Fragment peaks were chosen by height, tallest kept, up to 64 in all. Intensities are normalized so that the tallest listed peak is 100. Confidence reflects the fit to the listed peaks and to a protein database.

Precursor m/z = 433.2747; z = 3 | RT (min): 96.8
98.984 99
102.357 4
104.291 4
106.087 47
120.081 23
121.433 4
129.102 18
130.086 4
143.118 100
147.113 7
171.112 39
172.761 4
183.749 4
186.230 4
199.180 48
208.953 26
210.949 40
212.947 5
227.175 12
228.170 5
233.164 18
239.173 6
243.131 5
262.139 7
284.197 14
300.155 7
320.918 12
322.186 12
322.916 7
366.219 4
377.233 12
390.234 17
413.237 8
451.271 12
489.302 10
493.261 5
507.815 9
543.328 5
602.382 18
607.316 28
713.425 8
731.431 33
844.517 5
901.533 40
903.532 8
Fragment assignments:
y_1-H2O: 129.102
y_1-NH3: 130.086
a_2: 143.118
y_1: 147.113
b_2: 171.112
int. LL-CO: 199.180
int. LL: 227.175
int. VK: 228.170
int. IE: 243.131
y_2: 262.139
b_3: 284.197
int. GIE: 300.155
y_6^2: 366.219
y_3: 390.234
int. IGIE: 413.237
y_8^2: 451.271
y_4: 489.302
y_9^2: 507.815
y_5: 602.382
y_6-H2O: 713.425
y_6: 731.431
y_7: 844.517
y_8: 901.533
Top candidate: GLLIGIELVKDK (99%)
Molecular formula: C60H108N14O17 | Calculated monoisotopic mass: 1296.8017 Da | Matched intensity: 53% | Protein match: Aminotransferase (BATR1942_02230, A0ABM5LUG0) | Location: 366-377 | Measured neutral mass: 1296.802 Da | Residues the ladder does not order: G1-L2

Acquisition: Origin (species): Bacillus atrophaeus ATCC 9372. Digestion: trypsin. MS used: Q Exactive HF.